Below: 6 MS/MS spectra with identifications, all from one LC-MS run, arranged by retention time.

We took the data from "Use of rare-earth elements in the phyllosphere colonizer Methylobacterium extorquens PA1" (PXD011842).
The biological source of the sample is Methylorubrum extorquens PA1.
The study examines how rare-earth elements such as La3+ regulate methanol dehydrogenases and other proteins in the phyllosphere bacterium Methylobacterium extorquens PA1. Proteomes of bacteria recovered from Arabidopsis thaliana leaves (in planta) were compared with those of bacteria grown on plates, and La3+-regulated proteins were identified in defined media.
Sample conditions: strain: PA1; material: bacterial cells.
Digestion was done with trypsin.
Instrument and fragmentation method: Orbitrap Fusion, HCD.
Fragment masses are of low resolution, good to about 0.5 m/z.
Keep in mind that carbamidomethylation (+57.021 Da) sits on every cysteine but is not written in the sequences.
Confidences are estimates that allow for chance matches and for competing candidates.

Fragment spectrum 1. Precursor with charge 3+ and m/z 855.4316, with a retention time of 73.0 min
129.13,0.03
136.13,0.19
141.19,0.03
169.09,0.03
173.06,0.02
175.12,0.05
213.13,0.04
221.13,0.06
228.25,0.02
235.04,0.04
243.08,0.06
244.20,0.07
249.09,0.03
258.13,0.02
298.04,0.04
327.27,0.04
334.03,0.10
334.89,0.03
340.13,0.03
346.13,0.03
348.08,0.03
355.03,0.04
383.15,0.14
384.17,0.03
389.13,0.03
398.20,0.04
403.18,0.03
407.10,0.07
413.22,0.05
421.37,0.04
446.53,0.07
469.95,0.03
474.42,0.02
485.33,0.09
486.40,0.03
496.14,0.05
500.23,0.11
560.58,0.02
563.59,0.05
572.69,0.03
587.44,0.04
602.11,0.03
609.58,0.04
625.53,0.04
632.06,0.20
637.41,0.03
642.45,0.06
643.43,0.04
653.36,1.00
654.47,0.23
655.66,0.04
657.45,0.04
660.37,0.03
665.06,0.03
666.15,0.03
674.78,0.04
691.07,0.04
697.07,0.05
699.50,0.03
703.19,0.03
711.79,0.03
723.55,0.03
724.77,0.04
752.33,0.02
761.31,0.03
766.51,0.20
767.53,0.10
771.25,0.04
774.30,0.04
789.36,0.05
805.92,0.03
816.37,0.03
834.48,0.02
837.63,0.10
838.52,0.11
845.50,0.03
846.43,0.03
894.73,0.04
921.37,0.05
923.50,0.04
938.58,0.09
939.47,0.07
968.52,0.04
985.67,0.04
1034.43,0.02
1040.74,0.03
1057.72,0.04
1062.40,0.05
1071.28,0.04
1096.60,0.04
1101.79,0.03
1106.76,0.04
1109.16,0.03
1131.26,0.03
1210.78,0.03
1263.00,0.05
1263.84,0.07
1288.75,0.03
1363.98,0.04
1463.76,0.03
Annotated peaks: 175.12 [y1 +R] | 485.33 [y5] | 653.36 [y7 +PA] | 766.51 [y8 +L] | 837.63 [y9 +A] | 938.58 [y10 +T] | 249.09 [b2 +TF] | 660.37 [b7] | 789.36 [b8 +E] | 1463.76 [b16] | 221.13 [a2] | 136.13 [immonium Y] | 486.40 [y5 isotope] | 654.47 [y7 isotope] | 767.53 [y8 isotope] | 939.47 [y10 isotope]
Call: TFGTPGVEPGYAGAGTYTALPAPAAAR
Estimated probability: 99%
Elemental formula: C116H174N30O36; Monoisotopic mass: 2563.2707 Da; Precursor mass error: +0.9 ppm; Observed mass: 2563.273 Da

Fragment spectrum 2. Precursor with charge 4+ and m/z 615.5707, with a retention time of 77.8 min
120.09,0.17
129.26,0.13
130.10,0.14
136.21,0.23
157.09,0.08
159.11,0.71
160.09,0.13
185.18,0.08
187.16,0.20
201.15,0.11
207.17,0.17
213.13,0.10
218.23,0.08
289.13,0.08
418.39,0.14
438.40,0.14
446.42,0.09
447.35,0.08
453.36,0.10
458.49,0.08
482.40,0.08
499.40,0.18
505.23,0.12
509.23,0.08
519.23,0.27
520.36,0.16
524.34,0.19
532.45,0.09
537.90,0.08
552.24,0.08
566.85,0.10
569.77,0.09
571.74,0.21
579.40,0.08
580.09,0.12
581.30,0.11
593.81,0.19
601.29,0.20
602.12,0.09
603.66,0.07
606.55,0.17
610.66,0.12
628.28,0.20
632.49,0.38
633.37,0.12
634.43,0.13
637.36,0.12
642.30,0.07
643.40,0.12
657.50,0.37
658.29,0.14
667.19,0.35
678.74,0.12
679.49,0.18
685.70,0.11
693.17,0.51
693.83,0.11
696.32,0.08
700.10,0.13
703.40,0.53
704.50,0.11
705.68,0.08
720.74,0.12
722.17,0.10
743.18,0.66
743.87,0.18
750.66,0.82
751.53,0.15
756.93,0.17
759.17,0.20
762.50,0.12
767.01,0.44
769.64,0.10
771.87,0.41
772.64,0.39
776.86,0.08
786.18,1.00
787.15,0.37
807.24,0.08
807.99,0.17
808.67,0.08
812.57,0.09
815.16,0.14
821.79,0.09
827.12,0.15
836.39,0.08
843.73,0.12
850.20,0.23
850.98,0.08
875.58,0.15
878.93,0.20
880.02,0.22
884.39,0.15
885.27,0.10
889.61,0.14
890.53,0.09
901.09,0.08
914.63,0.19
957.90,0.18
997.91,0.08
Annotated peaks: 218.23 [y2 +AK] | 289.13 [y3 +A] | 418.39 [y4 +E] | 519.23 [y5 +T] | 632.49 [y6 +L] | 703.40 [y7 +A] | 889.61 [y8 +W] | 657.50 [y18³⁺] | 187.16 [b2 +AD] | 693.17 [b12²⁺] | 750.66 [b13²⁺ +N] | 786.18 [b14²⁺ +A] | 878.93 [b15²⁺ +W] | 914.63 [b16²⁺ +A] | 771.87 [b21³⁺] | 120.09 [immonium F] | 159.11 [immonium W] | 633.37 [y6 isotope] | 704.50 [y7 isotope] | 890.53 [y8 isotope]
Call: ADFRPEAVRETLNAWALTEAAK
Estimated probability: 99%
Elemental formula: C109H171N31O34; Monoisotopic mass: 2458.2605 Da; Precursor mass error: -2.8 ppm; Observed mass: 2458.254 Da

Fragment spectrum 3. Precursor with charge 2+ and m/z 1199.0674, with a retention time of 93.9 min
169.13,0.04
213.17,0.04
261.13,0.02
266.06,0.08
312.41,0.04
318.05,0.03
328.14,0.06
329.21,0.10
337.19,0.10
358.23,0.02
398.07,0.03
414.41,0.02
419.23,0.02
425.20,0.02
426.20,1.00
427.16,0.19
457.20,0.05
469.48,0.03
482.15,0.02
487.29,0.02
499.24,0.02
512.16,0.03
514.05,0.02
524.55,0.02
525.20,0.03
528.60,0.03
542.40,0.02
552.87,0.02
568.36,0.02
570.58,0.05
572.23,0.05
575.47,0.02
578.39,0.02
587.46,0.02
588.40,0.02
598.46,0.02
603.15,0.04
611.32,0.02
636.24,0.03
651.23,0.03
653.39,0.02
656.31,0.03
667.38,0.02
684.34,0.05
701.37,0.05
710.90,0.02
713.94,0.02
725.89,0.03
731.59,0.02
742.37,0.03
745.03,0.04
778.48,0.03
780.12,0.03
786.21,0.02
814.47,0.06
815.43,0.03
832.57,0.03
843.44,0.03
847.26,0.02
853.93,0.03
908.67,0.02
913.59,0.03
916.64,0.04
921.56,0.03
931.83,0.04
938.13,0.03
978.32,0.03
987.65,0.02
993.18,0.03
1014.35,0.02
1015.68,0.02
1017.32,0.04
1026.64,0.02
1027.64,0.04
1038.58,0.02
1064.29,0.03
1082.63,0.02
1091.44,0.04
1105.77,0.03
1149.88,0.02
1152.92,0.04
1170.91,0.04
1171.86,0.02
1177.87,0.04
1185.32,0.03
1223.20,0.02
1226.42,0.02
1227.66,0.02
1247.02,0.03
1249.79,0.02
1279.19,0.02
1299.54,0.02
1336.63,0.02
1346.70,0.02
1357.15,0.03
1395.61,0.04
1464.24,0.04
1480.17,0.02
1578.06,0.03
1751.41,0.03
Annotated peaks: 329.21 [y4] | 426.20 [y5 +P] | 598.46 [y7 +GD] | 742.37 [y9 +GS] | 843.44 [y10 +T] | 213.17 [b2 +LV] | 328.14 [b3 +D] | 457.20 [b4 +E] | 814.47 [b7 +LED] | 913.59 [b8 +V] | 1026.64 [b9 +L] | 427.16 [y5 isotope] | 815.43 [b7 isotope]
Call: LVDELEDVLNSPTETGSGDPPAAA
Estimated probability: 99%
Elemental formula: C101H161N25O42; Monoisotopic mass: 2396.1231 Da; Precursor mass error: -1.2 ppm; Observed mass: 2396.120 Da

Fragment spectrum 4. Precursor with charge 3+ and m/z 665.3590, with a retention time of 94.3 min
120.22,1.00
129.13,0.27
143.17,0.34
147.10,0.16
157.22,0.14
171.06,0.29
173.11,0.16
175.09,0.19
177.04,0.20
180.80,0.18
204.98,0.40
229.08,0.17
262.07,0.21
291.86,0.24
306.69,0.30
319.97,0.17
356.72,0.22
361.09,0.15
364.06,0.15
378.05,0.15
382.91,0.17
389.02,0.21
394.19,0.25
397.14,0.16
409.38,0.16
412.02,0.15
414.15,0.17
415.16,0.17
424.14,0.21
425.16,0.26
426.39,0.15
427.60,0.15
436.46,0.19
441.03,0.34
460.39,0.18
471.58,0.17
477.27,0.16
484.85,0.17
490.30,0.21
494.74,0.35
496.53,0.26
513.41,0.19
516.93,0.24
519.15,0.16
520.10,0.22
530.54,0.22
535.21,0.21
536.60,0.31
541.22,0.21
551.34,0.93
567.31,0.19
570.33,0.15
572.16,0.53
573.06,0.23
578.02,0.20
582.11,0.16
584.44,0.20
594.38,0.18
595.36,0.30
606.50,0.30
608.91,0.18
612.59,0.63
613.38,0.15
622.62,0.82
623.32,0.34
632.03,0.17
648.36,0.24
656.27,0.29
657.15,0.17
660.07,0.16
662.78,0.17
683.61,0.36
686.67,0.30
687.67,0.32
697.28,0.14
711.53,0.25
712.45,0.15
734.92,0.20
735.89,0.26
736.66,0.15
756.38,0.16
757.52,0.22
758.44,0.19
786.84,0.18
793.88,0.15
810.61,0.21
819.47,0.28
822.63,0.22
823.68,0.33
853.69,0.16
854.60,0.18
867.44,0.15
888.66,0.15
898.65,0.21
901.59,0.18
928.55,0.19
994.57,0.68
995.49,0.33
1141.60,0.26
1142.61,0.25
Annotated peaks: 494.74 [y4] | 551.34 [y5 +G] | 622.62 [y6 +A] | 822.63 [y8 +SL] | 994.57 [y10 +GD] | 143.17 [b2 +AA] | 683.61 [b7] | 853.69 [b9 +AV] | 823.68 [b17-H2O²⁺] | 120.22 [immonium F] | 995.49 [y10 isotope]
Call: AAPTTQIAVFGDSLAGYLAK
Estimated probability: 99%
Elemental formula: C91H144N22O28; Monoisotopic mass: 1993.0520 Da; Precursor mass error: +1.6 ppm; Observed mass: 1993.055 Da

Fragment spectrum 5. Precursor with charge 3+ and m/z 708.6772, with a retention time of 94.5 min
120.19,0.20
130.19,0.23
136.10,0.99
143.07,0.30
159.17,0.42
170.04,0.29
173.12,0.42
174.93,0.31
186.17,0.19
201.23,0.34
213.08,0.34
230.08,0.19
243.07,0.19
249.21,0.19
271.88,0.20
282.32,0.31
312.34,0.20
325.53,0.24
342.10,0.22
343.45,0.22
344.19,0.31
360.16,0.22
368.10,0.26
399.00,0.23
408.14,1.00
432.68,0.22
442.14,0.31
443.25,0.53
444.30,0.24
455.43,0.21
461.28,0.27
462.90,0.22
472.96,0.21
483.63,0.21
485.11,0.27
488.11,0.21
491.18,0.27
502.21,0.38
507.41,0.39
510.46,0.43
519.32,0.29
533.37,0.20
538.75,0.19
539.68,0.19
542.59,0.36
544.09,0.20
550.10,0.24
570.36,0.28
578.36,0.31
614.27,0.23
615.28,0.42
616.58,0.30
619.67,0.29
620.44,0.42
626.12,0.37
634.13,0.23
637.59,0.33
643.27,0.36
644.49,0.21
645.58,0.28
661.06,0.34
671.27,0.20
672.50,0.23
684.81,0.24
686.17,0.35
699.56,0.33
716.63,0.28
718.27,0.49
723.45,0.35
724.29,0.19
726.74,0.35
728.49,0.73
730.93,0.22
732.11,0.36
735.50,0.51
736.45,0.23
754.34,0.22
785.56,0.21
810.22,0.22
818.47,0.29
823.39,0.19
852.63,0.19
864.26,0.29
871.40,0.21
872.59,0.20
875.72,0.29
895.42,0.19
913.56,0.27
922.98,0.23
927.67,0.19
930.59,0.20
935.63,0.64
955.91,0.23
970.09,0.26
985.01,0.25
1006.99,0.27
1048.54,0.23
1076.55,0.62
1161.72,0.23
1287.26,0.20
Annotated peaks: 408.14 [y3 +NM[Oxidation]K] | 507.41 [y4 +V] | 620.44 [y5 +L] | 735.50 [y6 +D] | 935.63 [y8 +AE] | 1048.54 [y9 +I] | 143.07 [b2 +AA] | 502.21 [b5 +DED] | 615.28 [b6 +L] | 728.49 [b7 +I] | 785.56 [b8 +G] | 913.56 [b9 +Q] | 1076.55 [b10 +Y] | 538.75 [b10²⁺] | 136.10 [immonium Y] | 736.45 [y6 isotope]
Call: AADEDLIGQYIAEDLVNM[Oxidation]K
Estimated probability: 99%
Elemental formula: C91H146N22O34S; Monoisotopic mass: 2123.0093 Da; Precursor mass error: +0.2 ppm; Observed mass: 2123.010 Da

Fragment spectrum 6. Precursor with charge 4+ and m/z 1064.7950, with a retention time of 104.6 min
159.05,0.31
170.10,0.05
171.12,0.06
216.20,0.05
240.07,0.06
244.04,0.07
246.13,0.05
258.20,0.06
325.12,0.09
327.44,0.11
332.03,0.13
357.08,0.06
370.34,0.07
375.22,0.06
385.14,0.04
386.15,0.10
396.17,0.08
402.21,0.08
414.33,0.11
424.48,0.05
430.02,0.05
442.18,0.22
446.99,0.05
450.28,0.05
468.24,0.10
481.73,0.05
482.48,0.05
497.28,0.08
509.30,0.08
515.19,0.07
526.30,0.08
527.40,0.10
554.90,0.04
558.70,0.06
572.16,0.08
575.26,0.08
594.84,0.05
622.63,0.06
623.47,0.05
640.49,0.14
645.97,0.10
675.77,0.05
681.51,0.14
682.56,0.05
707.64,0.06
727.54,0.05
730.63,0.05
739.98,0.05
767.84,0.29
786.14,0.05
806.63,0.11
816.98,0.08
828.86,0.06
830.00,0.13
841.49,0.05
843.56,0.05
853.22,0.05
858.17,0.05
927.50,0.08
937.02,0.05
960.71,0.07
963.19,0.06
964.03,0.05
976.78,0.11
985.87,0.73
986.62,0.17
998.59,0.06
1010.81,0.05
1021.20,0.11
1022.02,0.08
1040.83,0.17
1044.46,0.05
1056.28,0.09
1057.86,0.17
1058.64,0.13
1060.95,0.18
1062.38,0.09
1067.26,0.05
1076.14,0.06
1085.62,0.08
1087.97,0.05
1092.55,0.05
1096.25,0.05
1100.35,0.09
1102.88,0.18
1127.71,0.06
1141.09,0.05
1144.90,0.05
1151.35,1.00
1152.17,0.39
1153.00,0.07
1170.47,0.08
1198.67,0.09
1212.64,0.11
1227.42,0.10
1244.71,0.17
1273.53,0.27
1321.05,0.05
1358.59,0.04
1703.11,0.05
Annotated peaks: 246.13 [y2 +VK] | 442.18 [y4 +PV] | 1057.86 [y9] | 1703.11 [y14] | 937.02 [y16²⁺ +GI] | 985.87 [y17²⁺ +P] | 1021.20 [y18²⁺ +A] | 1102.88 [y19²⁺ +Y] | 1151.35 [y20²⁺ +P] | 767.84 [y20³⁺] | 830.00 [y21³⁺ +W] | 414.33 [b5] | 527.40 [b6 +I] | 640.49 [b7 +I] | 727.54 [b8 +S] | 927.50 [b10 +EA] | 1085.62 [b12 +TG] | 1198.67 [b13 +I] | 327.44 [y3-H2O] | 509.30 [b6-H2O] | 216.20 [a3] | 159.05 [immonium W]
Call: ATAGLIISEATGISQEGLGWPYAPGIWSDEQTEAWKPVVK
Estimated probability: 90%
Elemental formula: C195H295N47O60; Monoisotopic mass: 4255.1477 Da; Precursor mass error: +0.7 ppm; Observed mass: 4255.151 Da